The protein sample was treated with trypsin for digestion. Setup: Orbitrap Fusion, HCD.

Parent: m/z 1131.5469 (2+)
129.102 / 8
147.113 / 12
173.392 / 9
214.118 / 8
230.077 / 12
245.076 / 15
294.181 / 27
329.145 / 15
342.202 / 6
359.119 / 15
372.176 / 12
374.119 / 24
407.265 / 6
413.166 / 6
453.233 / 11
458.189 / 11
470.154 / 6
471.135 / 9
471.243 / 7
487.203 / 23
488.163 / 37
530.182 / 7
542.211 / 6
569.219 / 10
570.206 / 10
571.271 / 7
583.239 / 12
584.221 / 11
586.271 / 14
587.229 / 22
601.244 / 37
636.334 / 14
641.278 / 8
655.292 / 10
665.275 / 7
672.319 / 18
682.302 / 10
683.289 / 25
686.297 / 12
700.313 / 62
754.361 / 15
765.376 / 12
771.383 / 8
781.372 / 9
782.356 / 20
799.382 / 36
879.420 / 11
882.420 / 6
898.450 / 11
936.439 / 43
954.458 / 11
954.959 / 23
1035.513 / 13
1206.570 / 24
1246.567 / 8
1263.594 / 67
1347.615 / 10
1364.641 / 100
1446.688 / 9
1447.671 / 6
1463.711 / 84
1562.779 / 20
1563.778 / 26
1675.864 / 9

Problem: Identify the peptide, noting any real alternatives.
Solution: VNDEELVVTGGNVGNENDIFK
Assignment confidence: firm

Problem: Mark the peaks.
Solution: 147.113 -> y1, 294.181 -> y2, 407.265 -> y3, 636.334 -> y5, 765.376 -> y6, 879.420 -> y7, 936.439 -> y8, 1035.513 -> y9, 1206.570 -> y11, 1263.594 -> y12, 1364.641 -> y13, 1463.711 -> y14, 1562.779 -> y15, 1675.864 -> y16, 214.118 -> b2, 329.145 -> b3, 458.189 -> b4, 587.229 -> b5, 700.313 -> b6, 799.382 -> b7, 898.450 -> b8, 129.102 -> y1-H2O, 1246.567 -> y12-NH3, 1347.615 -> y13-NH3, 1446.688 -> y14-NH3, 569.219 -> b5-H2O, 570.206 -> b5-NH3, 682.302 -> b6-H2O, 683.289 -> b6-NH3, 781.372 -> b7-H2O, 782.356 -> b7-NH3, 672.319 -> a6, 771.383 -> a7, 230.077 -> internal-ND, 245.076 -> internal-DE, 342.202 -> internal-ELV, 359.119 -> internal-NDE, 372.176 -> internal-EEL, 374.119 -> internal-DEE, 471.243 -> internal-EELV, 487.203 -> internal-DEEL, 488.163 -> internal-NDEE, 1563.778 -> y15 isotope

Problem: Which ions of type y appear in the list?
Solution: y1, y2, y3, y5, y6, y7, y8, y9, y11, y12, y13, y14, y15 and y16.

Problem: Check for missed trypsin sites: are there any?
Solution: Zero.

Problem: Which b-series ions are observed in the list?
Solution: b2, b3, b4, b5, b6, b7 and b8.